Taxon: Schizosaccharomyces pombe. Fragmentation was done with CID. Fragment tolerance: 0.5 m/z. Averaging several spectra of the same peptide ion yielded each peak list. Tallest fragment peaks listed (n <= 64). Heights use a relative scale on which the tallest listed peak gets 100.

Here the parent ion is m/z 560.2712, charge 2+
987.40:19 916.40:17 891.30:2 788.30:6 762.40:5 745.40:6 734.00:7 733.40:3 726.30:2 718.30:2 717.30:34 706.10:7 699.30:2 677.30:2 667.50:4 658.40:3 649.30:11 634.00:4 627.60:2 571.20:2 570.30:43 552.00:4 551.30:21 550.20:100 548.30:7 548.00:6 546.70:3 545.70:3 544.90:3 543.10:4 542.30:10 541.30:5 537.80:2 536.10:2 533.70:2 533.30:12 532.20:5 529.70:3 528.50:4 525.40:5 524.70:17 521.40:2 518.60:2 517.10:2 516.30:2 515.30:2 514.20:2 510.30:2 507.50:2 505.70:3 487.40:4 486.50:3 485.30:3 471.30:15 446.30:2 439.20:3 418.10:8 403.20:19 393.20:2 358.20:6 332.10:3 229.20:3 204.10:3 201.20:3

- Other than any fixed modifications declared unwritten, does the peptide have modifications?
  Yes, specifically oxidation on M6.

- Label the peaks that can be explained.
  y2 +AN (204.10); y3 +Q (332.10); y4 +A (403.20); y5 +M(+15.99) (550.20); y6 +V (649.30); y7 +L (762.40); b2 +DI (229.20); b3 +E (358.20); b4 +L (471.30); b5 +V (570.30); b6 +M(+15.99) (717.30); b7 +A (788.30); b8 +Q (916.40); b9 +A (987.40); y5-H2O (532.20); y7-NH3 (745.40); b6-H2O (699.30); a2 (201.20); a5 (542.30); b5 iso1 (571.20); b6 iso1 (718.30)

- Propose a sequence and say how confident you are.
  DIELVM(+15.99)AQAN - near certain, 99%

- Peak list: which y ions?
  y2, y3, y4, y5, y6 and y7.

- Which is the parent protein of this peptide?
  Nascent polypeptide-associated complex subunit alpha (egd2, P87147), residues 138 to 147.

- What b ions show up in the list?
  b2, b3, b4, b5, b6, b7, b8 and b9.